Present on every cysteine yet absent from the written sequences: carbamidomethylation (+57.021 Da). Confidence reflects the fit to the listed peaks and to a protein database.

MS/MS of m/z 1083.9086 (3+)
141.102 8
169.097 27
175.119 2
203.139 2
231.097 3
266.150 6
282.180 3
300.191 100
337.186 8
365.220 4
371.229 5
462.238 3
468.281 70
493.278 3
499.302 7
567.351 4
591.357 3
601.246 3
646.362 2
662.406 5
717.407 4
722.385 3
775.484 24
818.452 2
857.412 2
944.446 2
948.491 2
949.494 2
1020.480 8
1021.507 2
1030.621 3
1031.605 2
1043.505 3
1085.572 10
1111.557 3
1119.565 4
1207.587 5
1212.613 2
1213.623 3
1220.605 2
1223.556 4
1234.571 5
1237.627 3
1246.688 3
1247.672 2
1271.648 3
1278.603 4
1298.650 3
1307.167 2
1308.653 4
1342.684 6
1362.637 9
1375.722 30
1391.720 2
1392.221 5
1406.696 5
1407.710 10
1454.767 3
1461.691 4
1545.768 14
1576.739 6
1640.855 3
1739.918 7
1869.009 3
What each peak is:
- y3, 300.191
- y5, 468.281
- b13, 1375.722
- internal PA, 169.097
- b7, 775.484
- internal PA-CO, 141.102
- internal PAPA, 337.186
- b17, 1739.918
- internal PPA, 266.150
- b6, 662.406
- y4, 371.229
- b30 2+ isotope, 1392.221
- b23-NH3 2+, 1119.565
- internal PPAV, 365.220
- y6, 567.351
- b12, 1246.688
- y3-H2O, 282.180
- internal PSASEE, 601.246
- b5, 591.357
- internal PPAVQ, 493.278
- b16, 1640.855
- b14-H2O, 1454.767
- y2, 203.139
- b30 2+, 1391.720
Top candidate: VLHLQALPSASEEPPAVQTGASASAGAAAVPAPAL
Estimated probability: 0.90
Mods: none | Chemical formula: C143H233N39O47 | Theoretical neutral mass: 3248.7041 Da | Intensity explained: 66% | Bonds covered: 12 of 34 | Stretches of unproven order: V1-Q5, P8-E12, P14-A16, Q18-A29, A34-L35

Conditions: Enzyme used for proteolysis: trypsin. Which instrument and fragmentation? Orbitrap Exploris 480 and HCD.